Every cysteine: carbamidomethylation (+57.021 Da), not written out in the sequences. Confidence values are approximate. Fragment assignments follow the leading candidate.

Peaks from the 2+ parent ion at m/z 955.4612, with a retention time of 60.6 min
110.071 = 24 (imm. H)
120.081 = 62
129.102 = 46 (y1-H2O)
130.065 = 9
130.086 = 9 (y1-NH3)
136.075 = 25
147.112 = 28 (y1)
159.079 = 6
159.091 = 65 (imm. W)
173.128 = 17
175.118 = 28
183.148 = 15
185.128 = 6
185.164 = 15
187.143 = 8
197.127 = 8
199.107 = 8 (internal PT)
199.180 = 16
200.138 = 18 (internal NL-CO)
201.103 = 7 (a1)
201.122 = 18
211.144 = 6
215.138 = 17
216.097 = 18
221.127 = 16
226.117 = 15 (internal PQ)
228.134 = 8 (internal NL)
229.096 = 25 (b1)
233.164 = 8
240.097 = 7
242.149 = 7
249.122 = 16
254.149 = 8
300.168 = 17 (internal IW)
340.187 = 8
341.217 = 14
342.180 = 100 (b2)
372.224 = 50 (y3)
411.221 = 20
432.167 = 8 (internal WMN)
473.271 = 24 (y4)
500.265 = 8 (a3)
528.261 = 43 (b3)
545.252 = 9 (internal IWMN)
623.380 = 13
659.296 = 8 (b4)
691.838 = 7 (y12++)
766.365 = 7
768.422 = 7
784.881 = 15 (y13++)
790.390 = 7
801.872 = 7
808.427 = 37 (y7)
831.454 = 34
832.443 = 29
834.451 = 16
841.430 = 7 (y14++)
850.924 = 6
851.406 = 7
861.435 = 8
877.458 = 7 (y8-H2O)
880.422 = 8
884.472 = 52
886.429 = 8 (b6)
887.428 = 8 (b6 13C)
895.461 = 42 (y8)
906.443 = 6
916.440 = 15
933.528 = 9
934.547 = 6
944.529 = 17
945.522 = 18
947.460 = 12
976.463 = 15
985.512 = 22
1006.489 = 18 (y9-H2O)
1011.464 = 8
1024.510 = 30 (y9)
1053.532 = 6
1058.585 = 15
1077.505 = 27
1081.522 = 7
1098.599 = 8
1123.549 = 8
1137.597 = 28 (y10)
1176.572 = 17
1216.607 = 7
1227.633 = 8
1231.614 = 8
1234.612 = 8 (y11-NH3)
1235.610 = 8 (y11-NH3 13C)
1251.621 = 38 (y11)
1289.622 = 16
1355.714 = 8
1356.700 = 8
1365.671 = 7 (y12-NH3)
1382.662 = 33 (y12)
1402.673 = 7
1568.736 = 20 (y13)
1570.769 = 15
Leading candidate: (ac)-WIWMNLESPTHTPQK
Confidence: 99%
Formula: C88H128N22O24S; Monoisotopic mass: 1908.9193 Da; Precursor mass error: -6.0 ppm; Matched intensity: 49%; Protein: 4-galactosyl-N-acetylglucosaminide 3-alpha-L-fucosyltransferase 9 (FUT9, Q9Y231); Order not shown by the fragments: P9-H11, P13-Q14

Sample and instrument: The specimen is from Homo sapiens. The proteins were cleaved with trypsin. Fragmentation type: HCD.